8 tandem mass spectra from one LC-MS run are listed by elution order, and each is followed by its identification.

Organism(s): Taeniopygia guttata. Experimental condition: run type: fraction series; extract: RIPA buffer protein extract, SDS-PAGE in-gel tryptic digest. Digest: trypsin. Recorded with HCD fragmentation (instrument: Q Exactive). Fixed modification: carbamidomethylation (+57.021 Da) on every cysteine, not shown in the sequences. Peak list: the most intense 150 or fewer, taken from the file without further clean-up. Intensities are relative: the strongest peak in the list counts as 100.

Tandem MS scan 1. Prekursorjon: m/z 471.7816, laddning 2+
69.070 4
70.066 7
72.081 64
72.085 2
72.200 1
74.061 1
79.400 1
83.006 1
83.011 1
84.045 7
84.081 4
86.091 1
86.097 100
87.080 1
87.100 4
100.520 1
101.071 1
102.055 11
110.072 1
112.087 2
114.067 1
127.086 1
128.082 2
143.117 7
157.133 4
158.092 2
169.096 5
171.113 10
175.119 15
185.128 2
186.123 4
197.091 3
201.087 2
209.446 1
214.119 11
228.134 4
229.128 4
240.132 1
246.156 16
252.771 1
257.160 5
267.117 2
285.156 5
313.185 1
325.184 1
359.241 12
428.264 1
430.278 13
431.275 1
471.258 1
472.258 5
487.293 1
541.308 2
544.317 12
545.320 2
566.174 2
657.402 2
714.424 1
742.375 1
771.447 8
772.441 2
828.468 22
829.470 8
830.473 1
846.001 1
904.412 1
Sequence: IGGGLGQALR at M+1
Est. probability: 95%
Formula: C40H72N14O12
Assignments: imm(Q-17) = 84.045, imm(L/I) = 86.097, imm(L/I)+i = 87.100, imm(Q) = 101.071, imm(R-17) = 112.087, a2 = 143.117, internal AL-28 = 157.133, y1-17 = 158.092, b2 = 171.113, y1 = 175.119, internal AL = 185.128, b3 = 228.134, a4 = 257.160, b4 = 285.156, internal QAL = 313.185, y3 = 359.241, y4 = 487.293, y5 = 544.317, y5+i = 545.320, y6 = 657.402, y7 = 714.424, y8 = 771.447, y9 = 828.468, y9+i = 829.470, y9+2i = 830.473

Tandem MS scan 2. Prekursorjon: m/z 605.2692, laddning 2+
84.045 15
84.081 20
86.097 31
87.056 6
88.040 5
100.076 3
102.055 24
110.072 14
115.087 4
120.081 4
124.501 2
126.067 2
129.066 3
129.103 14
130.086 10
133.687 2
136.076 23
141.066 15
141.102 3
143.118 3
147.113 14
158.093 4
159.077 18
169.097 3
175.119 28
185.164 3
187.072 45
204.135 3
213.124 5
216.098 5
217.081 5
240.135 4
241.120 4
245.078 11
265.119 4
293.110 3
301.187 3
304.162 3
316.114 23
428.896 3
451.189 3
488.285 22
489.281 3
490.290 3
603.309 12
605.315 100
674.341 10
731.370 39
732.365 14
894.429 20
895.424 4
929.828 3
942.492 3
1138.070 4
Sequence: ADEYGADALER
Est. probability: 99%
Formula: C50H76N14O21 | Specificity: one end was not made by the enzyme
Assignments: imm(E-18) = 84.045, imm(L/I) = 86.097, imm(D) = 88.040, imm(E) = 102.055, internal GA = 129.066, imm(Y) = 136.076, y1-17 = 158.093, a2 = 159.077, y1 = 175.119, b2 = 187.072, internal DE-28 = 217.081, internal DE = 245.078, y2 = 304.162, b3 = 316.114, y4 = 488.285, y5 = 603.309, y6 = 674.341, y7 = 731.370, y8 = 894.429

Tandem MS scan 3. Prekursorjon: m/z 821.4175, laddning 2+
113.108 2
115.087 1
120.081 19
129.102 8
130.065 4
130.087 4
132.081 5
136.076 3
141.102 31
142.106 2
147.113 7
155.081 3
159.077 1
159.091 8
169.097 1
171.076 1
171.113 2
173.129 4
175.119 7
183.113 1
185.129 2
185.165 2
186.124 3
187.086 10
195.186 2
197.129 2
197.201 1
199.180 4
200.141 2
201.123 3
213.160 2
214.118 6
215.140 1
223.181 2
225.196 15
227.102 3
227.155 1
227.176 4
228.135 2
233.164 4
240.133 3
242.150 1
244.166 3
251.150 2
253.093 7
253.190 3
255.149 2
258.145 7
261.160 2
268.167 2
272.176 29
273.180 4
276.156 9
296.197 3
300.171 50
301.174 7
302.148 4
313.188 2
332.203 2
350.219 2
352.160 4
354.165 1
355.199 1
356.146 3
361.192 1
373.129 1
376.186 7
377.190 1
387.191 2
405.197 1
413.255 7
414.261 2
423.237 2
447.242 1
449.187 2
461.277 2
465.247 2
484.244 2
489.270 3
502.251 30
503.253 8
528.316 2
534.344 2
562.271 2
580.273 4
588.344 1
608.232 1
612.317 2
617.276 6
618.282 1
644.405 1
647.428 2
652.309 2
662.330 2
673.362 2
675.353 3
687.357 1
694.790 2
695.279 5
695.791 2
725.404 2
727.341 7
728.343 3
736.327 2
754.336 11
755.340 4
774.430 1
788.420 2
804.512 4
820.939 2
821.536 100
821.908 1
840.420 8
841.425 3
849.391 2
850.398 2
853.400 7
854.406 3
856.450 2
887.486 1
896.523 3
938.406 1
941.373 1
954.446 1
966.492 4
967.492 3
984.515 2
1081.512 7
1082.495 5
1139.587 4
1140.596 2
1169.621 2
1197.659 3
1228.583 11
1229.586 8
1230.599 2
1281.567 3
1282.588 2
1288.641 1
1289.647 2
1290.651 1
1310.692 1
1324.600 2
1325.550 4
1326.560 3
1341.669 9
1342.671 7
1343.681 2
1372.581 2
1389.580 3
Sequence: LWLFDIVHDPEEK at M+1
Est. probability: 99%
Formula: C78H113N17O22 | Source protein: Arylsulfatase B (ARSB, H0Z063)
Assignments: imm(F) = 120.081, y1-18 = 129.102, y1-17 = 130.087, y1 = 147.113, imm(W) = 159.091, internal IV-28 = 185.165, internal IV = 213.160, internal PE = 227.102, internal LF-28 = 233.164, internal HD = 253.093, y2-18 = 258.145, internal LF = 261.160, a2 = 272.176, a2+i = 273.180, y2 = 276.156, b2 = 300.171, b2+i = 301.174, internal IVH = 350.219, internal VHD = 352.160, internal PEE = 356.146, internal LFD = 376.186, internal LFD+i = 377.190, y3-18 = 387.191, y3 = 405.197, b3 = 413.255, b3+i = 414.261, internal WLF = 447.242, internal DIVH = 465.247, y4-18 = 484.244, internal LFDI = 489.270, y4 = 502.251, y4+i = 503.253, y5 = 617.276, y5+i = 618.282, y11-18(2+) = 662.330, b5 = 675.353, y6-18 = 736.327, y6 = 754.336, y6+i = 755.340, y7 = 853.400, y7+i = 854.406, y8 = 966.492, y8+i = 967.492, y9 = 1081.512, b9 = 1139.587, b9+i = 1140.596, y10 = 1228.583, y10+i = 1229.586, y10+2i = 1230.599, y11 = 1341.669, y11+i = 1342.671, y11+2i = 1343.681

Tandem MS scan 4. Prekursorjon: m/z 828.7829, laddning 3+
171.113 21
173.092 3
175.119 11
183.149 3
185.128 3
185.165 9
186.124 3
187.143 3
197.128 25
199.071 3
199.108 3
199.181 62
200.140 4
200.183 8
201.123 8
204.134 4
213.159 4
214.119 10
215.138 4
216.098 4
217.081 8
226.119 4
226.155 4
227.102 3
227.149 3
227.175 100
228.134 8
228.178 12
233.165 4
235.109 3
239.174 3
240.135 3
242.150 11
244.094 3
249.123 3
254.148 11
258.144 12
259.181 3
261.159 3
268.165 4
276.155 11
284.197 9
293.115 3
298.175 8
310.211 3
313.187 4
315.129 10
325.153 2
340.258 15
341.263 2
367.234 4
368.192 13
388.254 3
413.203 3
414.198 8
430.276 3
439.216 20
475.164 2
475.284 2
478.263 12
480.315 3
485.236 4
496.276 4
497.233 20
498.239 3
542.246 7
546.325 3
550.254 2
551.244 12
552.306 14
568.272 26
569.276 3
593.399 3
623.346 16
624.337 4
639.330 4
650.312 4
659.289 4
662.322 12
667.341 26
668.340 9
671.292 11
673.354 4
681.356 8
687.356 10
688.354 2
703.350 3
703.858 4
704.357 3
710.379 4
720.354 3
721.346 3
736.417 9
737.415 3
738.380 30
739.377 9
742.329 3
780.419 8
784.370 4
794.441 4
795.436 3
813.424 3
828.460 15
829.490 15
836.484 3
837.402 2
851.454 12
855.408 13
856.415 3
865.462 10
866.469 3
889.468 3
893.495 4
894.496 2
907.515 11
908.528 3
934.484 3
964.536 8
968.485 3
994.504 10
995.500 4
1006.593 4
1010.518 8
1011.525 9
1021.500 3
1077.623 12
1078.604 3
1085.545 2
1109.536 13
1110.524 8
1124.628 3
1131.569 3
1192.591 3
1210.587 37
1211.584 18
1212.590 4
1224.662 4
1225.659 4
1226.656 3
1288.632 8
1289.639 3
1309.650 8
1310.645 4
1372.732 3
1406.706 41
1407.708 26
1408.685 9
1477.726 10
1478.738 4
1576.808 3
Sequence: ILIPGVNEAVAPVTDEELALYEK at M+1
Est. probability: 99%
Formula: C113H183N25O37 | Source protein: Cytosolic non-specific dipeptidase (CNDP2, A0A674GXZ8)
Assignments: internal AV = 171.113, internal LA = 185.128, internal VN-28 = 186.124, internal PV = 197.128, internal TD-18 = 199.071, a2 = 199.181, a2+i = 200.183, internal VT = 201.123, internal VN = 214.119, internal NE-28 = 216.098, internal TD = 217.081, b2 = 227.175, b2+i = 228.178, internal AVA = 242.150, internal NE = 244.094, internal PGV = 254.148, y2-18 = 258.144, internal IPG = 268.165, y2 = 276.155, internal YE = 293.115, internal PVT = 298.175, internal NEA = 315.129, b3 = 340.258, b3+i = 341.263, internal IPGV = 367.234, internal PGVN = 368.192, internal PVTD = 413.203, internal VNEA = 414.198, y3 = 439.216, internal TDEE = 475.164, internal PGVNE = 497.233, internal PGVNE+i = 498.239, internal PVTDE = 542.246, y4 = 552.306, internal PGVNEA = 568.272, internal PGVNEA+i = 569.276, b6 = 593.399, y5 = 623.346, internal PVTDEE = 671.292, y12(2+) = 703.858, y12(2+)+i = 704.357, y6 = 736.417, y6+i = 737.415, b8 = 836.484, y7 = 865.462, y7+i = 866.469, b9 = 907.515, y8 = 994.504, y8+i = 995.500, b10 = 1006.593, b11 = 1077.623, y9 = 1109.536, y10-18 = 1192.591, y10 = 1210.587, y10+i = 1211.584, y10+2i = 1212.590, y11 = 1309.650, y11+i = 1310.645, y12 = 1406.706, y12+i = 1407.708, y13 = 1477.726, y13+i = 1478.738, y14 = 1576.808

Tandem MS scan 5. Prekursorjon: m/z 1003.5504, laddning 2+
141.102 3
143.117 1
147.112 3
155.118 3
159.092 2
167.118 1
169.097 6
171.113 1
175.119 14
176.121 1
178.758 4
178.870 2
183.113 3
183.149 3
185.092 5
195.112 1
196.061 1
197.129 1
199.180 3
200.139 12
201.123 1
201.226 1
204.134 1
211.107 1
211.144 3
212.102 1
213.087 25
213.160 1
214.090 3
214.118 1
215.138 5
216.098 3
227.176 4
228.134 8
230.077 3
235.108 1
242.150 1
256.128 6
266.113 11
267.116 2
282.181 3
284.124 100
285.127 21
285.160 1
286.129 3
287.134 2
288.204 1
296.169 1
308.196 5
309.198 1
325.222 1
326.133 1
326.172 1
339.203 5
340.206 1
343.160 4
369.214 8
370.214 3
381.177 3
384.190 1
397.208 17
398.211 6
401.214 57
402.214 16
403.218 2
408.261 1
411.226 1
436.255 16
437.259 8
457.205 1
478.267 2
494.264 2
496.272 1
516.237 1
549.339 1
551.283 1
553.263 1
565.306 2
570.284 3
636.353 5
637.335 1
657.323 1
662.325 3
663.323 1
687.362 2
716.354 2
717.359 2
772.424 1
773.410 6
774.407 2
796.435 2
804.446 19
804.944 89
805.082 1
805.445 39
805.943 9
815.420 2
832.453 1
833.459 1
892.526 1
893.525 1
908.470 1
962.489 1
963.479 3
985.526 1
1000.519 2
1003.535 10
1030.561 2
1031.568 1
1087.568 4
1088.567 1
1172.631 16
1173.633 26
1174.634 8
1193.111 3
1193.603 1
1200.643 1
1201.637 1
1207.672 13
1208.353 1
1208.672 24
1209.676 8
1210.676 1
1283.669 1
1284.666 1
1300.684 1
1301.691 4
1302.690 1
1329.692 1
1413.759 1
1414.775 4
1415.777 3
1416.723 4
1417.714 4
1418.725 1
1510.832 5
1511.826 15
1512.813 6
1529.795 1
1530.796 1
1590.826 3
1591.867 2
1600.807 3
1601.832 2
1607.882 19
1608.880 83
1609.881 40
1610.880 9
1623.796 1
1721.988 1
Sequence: DPALPPLQPLFVTVDPER at M+2
Est. probability: 99%
Formula: C93H146N22O27 | Source protein: Synthesis of cytochrome C oxidase 2 (A0A674GTP2)
Assignments: internal PA-28 = 141.102, internal PP-28 = 167.118, internal PA = 169.097, y1 = 175.119, y1+i = 176.121, internal VT-18 = 183.113, internal LP-28 = 183.149, a2 = 185.092, internal PP = 195.112, internal VT = 201.123, internal LP = 211.144, b2 = 213.087, b2+i = 214.090, internal LQ = 242.150, a3 = 256.128, b3-18 = 266.113, b3-18+i = 267.116, internal PAL = 282.181, b3 = 284.124, b3+i = 285.127, b3+2i = 286.129, internal LPP = 308.196, internal LPP+i = 309.198, internal PLQ = 339.203, internal PLQ+i = 340.206, a4 = 369.214, a4+i = 370.214, y3-17 = 384.190, b4 = 397.208, b4+i = 398.211, y3 = 401.214, y3+i = 402.214, y3+2i = 403.218, internal PPLQ = 436.255, internal PPLQ+i = 437.259, b5 = 494.264, y4 = 516.237, internal PLQPL = 549.339, y6 = 716.354, y6+i = 717.359, y14(2+) = 804.446, y14(2+)+i = 804.944, y14(2+)+2i = 805.445, y14(2+)+3i = 805.943, y7 = 815.420, b8 = 832.453, b8+i = 833.459, y8 = 962.489, y10 = 1172.631, y10+i = 1173.633, y10+2i = 1174.634, y11-17 = 1283.669, y11-17+i = 1284.666, y11 = 1300.684, y11+i = 1301.691, y11+2i = 1302.690, y12 = 1413.759, y13 = 1510.832, y13+i = 1511.826, y14-17 = 1590.826, y14 = 1607.882, y14+i = 1608.880, y14+2i = 1609.881, y14+3i = 1610.880

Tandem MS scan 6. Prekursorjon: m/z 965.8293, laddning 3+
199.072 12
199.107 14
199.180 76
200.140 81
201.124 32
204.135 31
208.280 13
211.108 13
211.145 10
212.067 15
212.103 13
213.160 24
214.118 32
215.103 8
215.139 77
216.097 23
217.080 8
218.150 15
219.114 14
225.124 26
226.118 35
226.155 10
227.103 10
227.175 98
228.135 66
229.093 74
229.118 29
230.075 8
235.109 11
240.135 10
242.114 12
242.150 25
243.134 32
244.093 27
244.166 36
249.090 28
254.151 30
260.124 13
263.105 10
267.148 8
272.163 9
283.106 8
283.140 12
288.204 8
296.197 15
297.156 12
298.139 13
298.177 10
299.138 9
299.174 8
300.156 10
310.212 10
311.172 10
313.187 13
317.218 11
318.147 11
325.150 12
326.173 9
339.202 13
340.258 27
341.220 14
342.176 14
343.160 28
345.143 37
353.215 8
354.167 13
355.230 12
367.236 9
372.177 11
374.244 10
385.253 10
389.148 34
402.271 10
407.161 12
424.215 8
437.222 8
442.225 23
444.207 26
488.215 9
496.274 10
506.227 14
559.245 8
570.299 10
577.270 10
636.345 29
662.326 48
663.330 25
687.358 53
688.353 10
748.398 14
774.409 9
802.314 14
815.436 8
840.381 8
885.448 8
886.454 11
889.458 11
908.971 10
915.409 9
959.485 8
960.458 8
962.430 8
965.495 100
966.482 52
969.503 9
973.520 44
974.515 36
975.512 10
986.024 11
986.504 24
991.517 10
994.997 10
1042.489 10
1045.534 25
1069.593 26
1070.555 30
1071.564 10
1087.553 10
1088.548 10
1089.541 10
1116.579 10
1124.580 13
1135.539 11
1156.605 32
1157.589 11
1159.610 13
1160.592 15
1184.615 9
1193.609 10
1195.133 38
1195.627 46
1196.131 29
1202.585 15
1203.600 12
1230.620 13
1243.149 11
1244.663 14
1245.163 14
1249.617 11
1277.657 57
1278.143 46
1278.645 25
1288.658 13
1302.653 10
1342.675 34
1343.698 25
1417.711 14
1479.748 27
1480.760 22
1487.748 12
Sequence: SATM[Oxidation]VAAYLIQLHHWSPQEAIEAIAK at M+1
Est. probability: 90%
Formula: C131H204N34O38S | Source protein: Phosphatidylglycerophosphatase and protein-tyrosine phosphatase 1 (PTPMT1, H0ZJD0)
Assignments: y2-18 = 200.140, y2-17 = 201.124, y2 = 218.150, b3-18 = 242.114, b3 = 260.124, b4-64 = 343.160, b4-18 = 389.148, y4 = 402.271, b4 = 407.161, b5-64 = 442.225, b5-18 = 488.215, b5 = 506.227, b6-18 = 559.245, y11-17(2+) = 570.299, b6 = 577.270, prec-18(3+) = 959.485, prec(3+) = 965.495, y17(2+) = 986.024, y10 = 1069.593, y11 = 1156.605, y20(2+) = 1159.610, y21(2+) = 1195.133, y21(2+)+i = 1195.627, y21(2+)+2i = 1196.131, y22(2+) = 1244.663, y22(2+)+i = 1245.163, y12 = 1342.675, y13 = 1479.748, y13+i = 1480.760

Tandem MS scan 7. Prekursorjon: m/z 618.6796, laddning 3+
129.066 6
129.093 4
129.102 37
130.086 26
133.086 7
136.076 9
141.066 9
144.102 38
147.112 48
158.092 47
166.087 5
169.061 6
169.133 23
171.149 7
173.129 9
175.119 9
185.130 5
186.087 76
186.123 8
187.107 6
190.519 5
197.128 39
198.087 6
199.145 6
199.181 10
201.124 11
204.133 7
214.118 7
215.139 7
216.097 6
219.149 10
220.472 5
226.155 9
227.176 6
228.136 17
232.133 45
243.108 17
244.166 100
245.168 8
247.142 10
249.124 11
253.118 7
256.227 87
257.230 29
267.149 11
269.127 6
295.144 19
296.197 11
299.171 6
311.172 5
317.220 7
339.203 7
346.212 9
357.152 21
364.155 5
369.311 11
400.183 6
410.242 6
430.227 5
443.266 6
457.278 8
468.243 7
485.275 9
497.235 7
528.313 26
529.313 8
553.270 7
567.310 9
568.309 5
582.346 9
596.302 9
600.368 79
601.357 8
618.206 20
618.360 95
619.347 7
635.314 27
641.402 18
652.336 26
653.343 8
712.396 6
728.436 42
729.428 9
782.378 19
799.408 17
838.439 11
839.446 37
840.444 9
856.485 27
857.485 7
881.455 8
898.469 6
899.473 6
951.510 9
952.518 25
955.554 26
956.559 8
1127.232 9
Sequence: NAGNPVVFVVQSLANVPK at M+1
Est. probability: 99%
Formula: C84H137N23O24 | Source protein: PATJ crumbs cell polarity complex component (PATJ, A0A674HCQ6)
Assignments: internal AG = 129.066, y1-18 = 129.102, y1-17 = 130.086, y1 = 147.112, a2 = 158.092, b2-17 = 169.061, internal PV-28 = 169.133, internal VV-28 = 171.149, internal SL-28 = 173.129, internal LA = 185.130, b2 = 186.087, internal NV-28 = 186.123, internal PV = 197.128, internal QS-18 = 198.087, internal VV = 199.145, internal SL = 201.124, internal NV = 214.118, internal QS = 216.097, internal VF-28 = 219.149, y2-18 = 226.155, internal VQ = 228.136, b3 = 243.108, y2 = 244.166, y2+i = 245.168, internal VF = 247.142, internal PVV = 296.197, internal LAN = 299.171, internal NPV = 311.172, internal VVF = 346.212, b4 = 357.152, internal PVVF = 443.266, y4 = 457.278, y5 = 528.313, y5+i = 529.313, b6 = 553.270, y11(2+) = 601.357, b7-17 = 635.314, y6 = 641.402, b7 = 652.336, b7+i = 653.343, y7 = 728.436, b8-17 = 782.378, b8 = 799.408, y8-17 = 839.446, y8-17+i = 840.444, y8 = 856.485, y8+i = 857.485, b9-17 = 881.455, b9 = 898.469, b9+i = 899.473, y9 = 955.554, y9+i = 956.559

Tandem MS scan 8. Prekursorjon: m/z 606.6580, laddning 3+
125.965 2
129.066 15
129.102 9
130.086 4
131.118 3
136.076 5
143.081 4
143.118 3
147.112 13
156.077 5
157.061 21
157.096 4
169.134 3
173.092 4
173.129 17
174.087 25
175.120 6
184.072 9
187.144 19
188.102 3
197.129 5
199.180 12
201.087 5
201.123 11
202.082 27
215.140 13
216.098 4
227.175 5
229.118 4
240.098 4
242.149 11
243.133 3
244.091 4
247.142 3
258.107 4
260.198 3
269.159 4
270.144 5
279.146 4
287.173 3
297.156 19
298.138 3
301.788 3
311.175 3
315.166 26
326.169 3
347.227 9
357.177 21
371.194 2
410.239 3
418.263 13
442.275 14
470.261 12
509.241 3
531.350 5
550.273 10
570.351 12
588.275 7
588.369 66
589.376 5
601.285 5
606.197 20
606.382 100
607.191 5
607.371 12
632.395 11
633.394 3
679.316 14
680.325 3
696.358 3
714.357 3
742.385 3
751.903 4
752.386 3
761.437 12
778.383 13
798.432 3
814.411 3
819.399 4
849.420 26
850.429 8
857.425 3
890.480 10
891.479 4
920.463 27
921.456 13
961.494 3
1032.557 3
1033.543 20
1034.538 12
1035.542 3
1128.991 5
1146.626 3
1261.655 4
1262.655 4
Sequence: NSILQDILAAVESCRK at M+1
Est. probability: 99%
Formula: C76H133N23O26S | Source protein: AAA+ ATPase domain-containing protein (B5FYX0)
Assignments: y1-18 = 129.102, y1-17 = 130.086, y1 = 147.112, a2 = 174.087, b2-18 = 184.072, b2 = 202.082, internal AAV = 242.149, a3 = 287.173, b3-18 = 297.156, b3-17 = 298.138, b3 = 315.166, internal LQD = 357.177, internal AAVE = 371.194, b4-18 = 410.239, internal ILQD = 470.261, y4 = 550.273, y5 = 679.316, y5+i = 680.325, y13(2+) = 751.903, y6 = 778.383, y7 = 849.420, y7+i = 850.429, y8 = 920.463, y9 = 1033.543, y9+i = 1034.538, y9+2i = 1035.542, y10 = 1146.626, y11 = 1261.655, y11+i = 1262.655